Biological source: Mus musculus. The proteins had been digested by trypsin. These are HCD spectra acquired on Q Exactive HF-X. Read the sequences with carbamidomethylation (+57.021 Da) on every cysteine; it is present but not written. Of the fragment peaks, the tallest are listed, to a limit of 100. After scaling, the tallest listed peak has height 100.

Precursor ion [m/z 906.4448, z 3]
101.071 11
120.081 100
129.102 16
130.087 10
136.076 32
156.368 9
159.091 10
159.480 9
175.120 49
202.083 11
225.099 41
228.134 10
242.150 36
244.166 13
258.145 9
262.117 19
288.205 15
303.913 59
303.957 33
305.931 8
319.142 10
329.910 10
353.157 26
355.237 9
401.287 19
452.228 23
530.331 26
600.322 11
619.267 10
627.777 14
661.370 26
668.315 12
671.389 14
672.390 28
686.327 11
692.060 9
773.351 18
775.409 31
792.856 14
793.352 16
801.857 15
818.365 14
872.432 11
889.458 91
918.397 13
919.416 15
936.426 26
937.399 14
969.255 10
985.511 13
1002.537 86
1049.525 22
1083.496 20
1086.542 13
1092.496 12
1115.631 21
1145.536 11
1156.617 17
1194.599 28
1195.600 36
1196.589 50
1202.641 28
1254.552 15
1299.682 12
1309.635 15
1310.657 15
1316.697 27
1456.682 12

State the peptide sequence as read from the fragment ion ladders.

The neutral mass is 2716.313 Da for the 3+ precursor at m/z 906.4448.

We read the y series from the C-terminus, starting from water plus a proton (19.018):
y1 175.120: +156.102 = R
y2 288.205: +113.085 = L/I
y3 401.287: +113.082 = L/I
y4 530.331: +129.044 = E
y5 661.370: +131.039 = M
y6 775.409: +114.039 = N
y7 889.458: +114.049 = N
y8 1002.537: +113.079 = L/I
y9 1115.631: +113.094 = L/I
y11 1316.697: +201.066 = possibly N + S (order not shown)
Beyond the last y ion, up to the whole peptide (MH+): 1400.62 = residues left unassigned

The b series goes from the N-terminus, and its starting value is a proton (1.007):
b2 225.099: +224.092 = possibly H + S (order not shown)
b3 353.157: +128.058 = Q
b4 452.228: +99.071 = V
b6 686.327: +234.099 = possibly A + Y, or F + S, or H + P (order not shown)
b7 773.351: +87.024 = S
b8 936.426: +163.075 = Y
b9 1083.496: +147.070 = F
b11 1254.552: +171.056 = possibly G + N (order not shown)

Between the cleavages of b 1254.552 and y 1316.697, by the precursor mass: 147.08 = F

The steps fix [gap 224.092]QV[gap 234.099]SYF[gap 171.056]F[gap 201.066]LLNNMELLR, where a mass stands for residues that they leave open. Any L could be I.

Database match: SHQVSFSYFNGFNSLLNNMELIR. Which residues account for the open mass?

224.092: SH, 224.091 by calculation
234.099: SF, 234.100 by calculation
171.056: NG, 171.064 by calculation
201.066: NS, 201.075 by calculation
Its calculated mass is 2716.307 Da, and the precursor gives 2716.313.

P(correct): 99%
Fragment assignments:
120.081,immonium F
889.458,y7
1002.537,y8
175.120,y1
225.099,b2
136.076,immonium Y
775.409,y6
1202.641,y10
1316.697,y11
353.157,b3
936.426,b8
661.370,y5
530.331,y4
452.228,b4
1115.631,y9
1083.496,b9
262.117,FN internal
401.287,y3
773.351,b7
793.352,b14-17^2
288.205,y2
1254.552,b11
801.857,b14^2
792.856,b14-18^2
627.777,b11^2
918.397,b8-18
985.511,y8-17
1299.682,y11-17
668.315,b6-18
686.327,b6
202.083,NS internal
101.071,immonium Q
872.432,y7-17
619.267,b11-17^2
319.142,FNG internal
228.134,QV internal